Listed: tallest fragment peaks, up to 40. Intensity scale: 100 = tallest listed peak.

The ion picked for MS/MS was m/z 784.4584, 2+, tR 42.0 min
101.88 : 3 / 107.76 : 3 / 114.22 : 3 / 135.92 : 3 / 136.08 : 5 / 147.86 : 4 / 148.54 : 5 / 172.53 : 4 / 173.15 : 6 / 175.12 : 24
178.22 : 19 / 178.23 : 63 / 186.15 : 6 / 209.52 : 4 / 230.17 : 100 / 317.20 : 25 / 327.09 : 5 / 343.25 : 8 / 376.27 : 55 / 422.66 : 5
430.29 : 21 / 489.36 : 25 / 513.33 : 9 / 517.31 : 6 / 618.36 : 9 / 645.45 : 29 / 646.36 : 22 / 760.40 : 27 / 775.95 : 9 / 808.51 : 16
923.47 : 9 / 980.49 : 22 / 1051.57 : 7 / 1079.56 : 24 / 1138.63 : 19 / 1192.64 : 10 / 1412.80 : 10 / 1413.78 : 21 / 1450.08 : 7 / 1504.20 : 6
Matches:
1. (+229.16)-SLSQ(+0.98)NYGVLK(+229.16) [0.75]
2. (+229.16)-SLSQN(+0.98)YGVLK(+229.16) [0.20]
What each peak is, taking the likeliest candidate: tag ion = 230.17, y1 = 376.27, y4 = 645.45, b5 = 760.40, b1 = 317.20, y2 = 489.36, b8 = 1079.56, b4 = 646.36, b7 = 980.49, b2 = 430.29, y8 = 1138.63, y5 = 808.51, b9 = 1192.64, b6 = 923.47, p-NH3 2+ = 775.95, a4 = 618.36, a8 = 1051.57, b3 = 517.31, Y immonium = 136.08

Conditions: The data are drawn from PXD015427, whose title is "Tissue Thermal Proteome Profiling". The sample was prepared from Rattus norvegicus. For digestion, trypsin was used. Mass spectrometer: Q Exactive. Fragmentation method: HCD.